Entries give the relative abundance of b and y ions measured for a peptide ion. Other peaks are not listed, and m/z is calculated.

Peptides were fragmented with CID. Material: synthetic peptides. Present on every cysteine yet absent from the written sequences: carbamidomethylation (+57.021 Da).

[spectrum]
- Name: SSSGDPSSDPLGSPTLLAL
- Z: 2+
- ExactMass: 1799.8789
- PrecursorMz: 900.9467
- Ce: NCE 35
m/z,abundance,Ion
316.223,0.069,y3
434.152,0.483,b5
618.237,0.138,b7
627.408,0.379,y6
705.269,0.241,b8
714.440,0.172,y7
771.461,0.310,y8
820.296,1.000,b9
981.598,0.552,y10
1030.432,0.621,b11
1087.454,0.207,b12
1096.625,0.207,y11
1174.486,0.483,b13
1183.657,0.069,y12
1367.742,0.448,y14
1372.586,0.103,b15
1485.670,0.310,b16
1598.754,0.207,b17

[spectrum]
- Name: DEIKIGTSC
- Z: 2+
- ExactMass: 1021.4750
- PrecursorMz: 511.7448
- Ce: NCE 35
m/z,abundance,Ion
179.048,0.110,y1
245.077,0.700,b2
266.081,0.140,y2
358.161,0.460,b3
367.128,0.080,y3
379.208,0.010,b7^2+
389.710,0.150,y7^2+
422.724,0.020,b8^2+
424.150,0.210,y4
454.231,0.040,y8^2+
486.256,0.120,b4
537.234,0.370,y5
599.340,0.230,b5
656.361,0.090,b6
665.329,1.000,y6
757.409,0.170,b7
778.413,0.920,y7
844.441,0.160,b8

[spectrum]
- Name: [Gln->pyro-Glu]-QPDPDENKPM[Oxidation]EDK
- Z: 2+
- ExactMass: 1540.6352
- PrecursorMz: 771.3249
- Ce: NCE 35
m/z,abundance,Ion
262.140,0.020,y2
421.172,0.010,b4
503.729,0.030,y8^2+
536.199,0.060,b5
561.243,0.010,y9^2+
609.769,1.000,y10^2+
635.271,0.140,y5
665.241,0.030,b6
667.282,0.010,y11^2+
763.365,0.080,y6
877.408,0.060,y7
1006.451,0.070,y8
1280.510,0.020,b11
1395.537,0.020,b12

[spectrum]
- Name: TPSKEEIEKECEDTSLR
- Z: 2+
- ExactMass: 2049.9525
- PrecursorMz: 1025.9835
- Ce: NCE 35
m/z,abundance,Ion
375.235,0.018,y3
414.235,0.091,b4
476.283,0.673,y4
543.277,0.073,b5
569.264,0.073,y9^2+
591.310,0.164,y5
666.311,0.055,b11^2+
672.320,0.109,b6
720.352,0.073,y6
730.832,0.036,b12^2+
754.849,0.055,y12^2+
785.404,0.364,b7
788.346,0.036,b13^2+
819.370,0.036,y13^2+
880.383,0.563,y7
882.386,0.073,b15^2+
883.417,0.455,y14^2+
914.447,0.345,b8
926.933,0.891,y15^2+
938.928,0.055,b16^2+
975.460,0.182,y16^2+
1009.425,0.945,y8
1042.542,0.127,b9
1137.521,1.000,y9
1171.584,0.200,b10
1266.563,0.800,y10
1379.647,0.436,y11
1460.657,0.073,b12
1508.690,0.345,y12
1575.684,0.291,b13
1637.732,0.291,y13
1765.827,0.091,y14
1852.859,0.036,y15
1876.848,0.073,b16